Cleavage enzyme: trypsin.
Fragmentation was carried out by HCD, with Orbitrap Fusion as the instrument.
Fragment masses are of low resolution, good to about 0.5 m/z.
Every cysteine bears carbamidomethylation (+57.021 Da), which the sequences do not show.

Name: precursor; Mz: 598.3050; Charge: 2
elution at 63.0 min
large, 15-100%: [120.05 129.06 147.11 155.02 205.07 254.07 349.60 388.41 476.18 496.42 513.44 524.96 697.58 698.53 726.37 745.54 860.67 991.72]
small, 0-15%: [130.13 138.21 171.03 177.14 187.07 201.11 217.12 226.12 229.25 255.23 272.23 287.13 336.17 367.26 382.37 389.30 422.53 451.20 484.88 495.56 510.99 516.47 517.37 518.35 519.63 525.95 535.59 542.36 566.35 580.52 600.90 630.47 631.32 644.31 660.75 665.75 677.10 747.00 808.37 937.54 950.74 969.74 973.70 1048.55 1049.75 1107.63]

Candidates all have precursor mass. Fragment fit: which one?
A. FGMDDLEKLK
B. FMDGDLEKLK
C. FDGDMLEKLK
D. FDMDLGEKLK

A = FGMDDLEKLK.

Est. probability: 99%
Fragment ions: 129.06 -> y1-H2O, 147.11 -> y1, 177.14 -> a2, 187.07 -> b2-H2O, 205.07 -> b2, 336.17 -> b3, 388.41 -> y3, 451.20 -> b4, 496.42 -> y8 2+, 517.37 -> y4, 524.96 -> y9 2+, 566.35 -> b5, 630.47 -> y5, 745.54 -> y6, 808.37 -> b7, 860.67 -> y7, 991.72 -> y8, 1048.55 -> y9, 1049.75 -> b9